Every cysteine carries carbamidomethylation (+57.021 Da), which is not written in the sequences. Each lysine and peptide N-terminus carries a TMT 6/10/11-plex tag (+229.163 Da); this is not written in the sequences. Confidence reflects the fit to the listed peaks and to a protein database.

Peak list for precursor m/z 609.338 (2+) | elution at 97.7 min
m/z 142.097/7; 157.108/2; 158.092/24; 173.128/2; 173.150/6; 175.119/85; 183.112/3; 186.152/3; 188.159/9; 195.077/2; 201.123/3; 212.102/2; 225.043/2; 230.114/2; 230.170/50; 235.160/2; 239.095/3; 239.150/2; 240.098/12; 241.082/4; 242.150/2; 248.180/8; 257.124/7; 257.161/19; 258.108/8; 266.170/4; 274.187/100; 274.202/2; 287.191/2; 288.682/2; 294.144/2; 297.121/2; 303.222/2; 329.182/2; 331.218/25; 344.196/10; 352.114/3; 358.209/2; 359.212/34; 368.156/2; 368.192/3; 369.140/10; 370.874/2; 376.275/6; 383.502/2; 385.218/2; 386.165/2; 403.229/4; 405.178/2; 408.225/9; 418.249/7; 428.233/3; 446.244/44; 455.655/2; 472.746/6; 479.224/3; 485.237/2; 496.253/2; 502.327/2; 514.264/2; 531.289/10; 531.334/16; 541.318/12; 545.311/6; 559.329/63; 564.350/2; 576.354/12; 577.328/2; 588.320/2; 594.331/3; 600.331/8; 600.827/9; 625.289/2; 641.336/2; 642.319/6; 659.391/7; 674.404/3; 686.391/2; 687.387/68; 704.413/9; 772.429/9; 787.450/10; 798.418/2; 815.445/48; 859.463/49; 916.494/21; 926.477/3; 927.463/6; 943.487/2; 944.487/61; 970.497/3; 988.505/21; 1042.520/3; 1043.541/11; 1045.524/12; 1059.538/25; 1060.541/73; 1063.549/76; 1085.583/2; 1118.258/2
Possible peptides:
#1 ESLQQEVR	0.99
Elemental formula: C48[13C]4H89N14[15N]O18; Theoretical neutral mass: 1216.6615 Da; Matched intensity: 68%; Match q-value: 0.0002; From protein: TBC1 domain family member 2B (TBC1D2B, Q9UPU7); Location: 420-427; Taxon: Homo sapiens; Stretches of unproven order: none
Fragment annotation: 157.108 = y1-H2O, 158.092 = y1-NH3, 173.128 = int. SL-CO, 175.119 = y1, 183.112 = int. SL-H2O, 201.123 = int. SL, 230.114 = int. QE-CO, 230.170 = intact tag, 240.098 = int. QE-H2O, 242.150 = int. LQ, 257.124 = int. QQ, 257.161 = y2-NH3, 258.108 = int. QE, 274.187 = y2, 329.182 = int. SLQ, 331.218 = a1, 359.212 = b1, 368.156 = int. QQE-H2O, 385.218 = y3-H2O, 386.165 = int. QQE, 403.229 = y3, 418.249 = a2, 428.233 = b2-H2O, 446.244 = b2, 485.237 = int. QQEV, 514.264 = y4-NH3, 531.289 = y4, 531.334 = a3, 541.318 = b3-H2O, 559.329 = b3, 600.331 = precursor-H2O(2+), 600.827 = precursor-NH3(2+), 641.336 = y5-H2O, 642.319 = y5-NH3, 659.391 = a4, 687.387 = b4, 772.429 = y6, 787.450 = a5, 798.418 = b5-NH3, 815.445 = b5, 859.463 = y7, 916.494 = a6, 926.477 = b6-H2O, 927.463 = b6-NH3, 944.487 = b6

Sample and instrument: The sample comes from Homo sapiens. The sample: material: lung tissue; clinical group: never-smoker lung adenocarcinoma without EGFR or ALK alteration; extract: tryptic peptides, high-pH reversed-phase fraction, global proteome; fraction: 13. Protease: trypsin. The measurements used Q Exactive as the mass spectrometer and HCD for fragmentation.